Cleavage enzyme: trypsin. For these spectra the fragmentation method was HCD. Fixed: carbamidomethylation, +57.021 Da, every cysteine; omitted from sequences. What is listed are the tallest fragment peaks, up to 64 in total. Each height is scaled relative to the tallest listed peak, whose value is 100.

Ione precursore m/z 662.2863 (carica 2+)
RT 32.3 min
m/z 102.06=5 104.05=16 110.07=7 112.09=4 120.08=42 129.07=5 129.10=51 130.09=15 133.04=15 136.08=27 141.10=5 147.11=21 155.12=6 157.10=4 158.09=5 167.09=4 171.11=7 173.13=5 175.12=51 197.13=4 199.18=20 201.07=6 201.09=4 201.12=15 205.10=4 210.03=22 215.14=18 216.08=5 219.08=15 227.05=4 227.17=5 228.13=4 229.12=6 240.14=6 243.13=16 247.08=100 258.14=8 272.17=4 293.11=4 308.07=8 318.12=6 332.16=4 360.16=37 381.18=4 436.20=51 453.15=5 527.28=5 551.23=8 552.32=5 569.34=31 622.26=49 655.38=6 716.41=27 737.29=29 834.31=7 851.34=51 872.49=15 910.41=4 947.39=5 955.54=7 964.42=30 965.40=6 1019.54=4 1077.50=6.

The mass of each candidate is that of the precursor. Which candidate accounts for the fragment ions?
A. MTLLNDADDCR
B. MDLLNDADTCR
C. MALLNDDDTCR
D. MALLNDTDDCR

Answer: B

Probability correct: 99%
Peak identities: 104.05 = immonium M, 112.09 = immonium R-NH3, 133.04 = immonium C(cam), 158.09 = y1-NH3+, 175.12 = y1+, 199.18 = internal LL-CO, 201.12 = internal DL-CO, 219.08 = a2+, 227.17 = internal LL, 228.13 = internal LN, 229.12 = internal DL, 247.08 = b2+, 318.12 = y2-NH3+, 332.16 = a3+, 360.16 = b3+, 436.20 = y3+, 551.23 = y4+, 622.26 = y5+, 737.29 = y6+, 834.31 = y7-NH3+, 851.34 = y7+, 947.39 = y8-NH3+, 964.42 = y8+, 1077.50 = y9+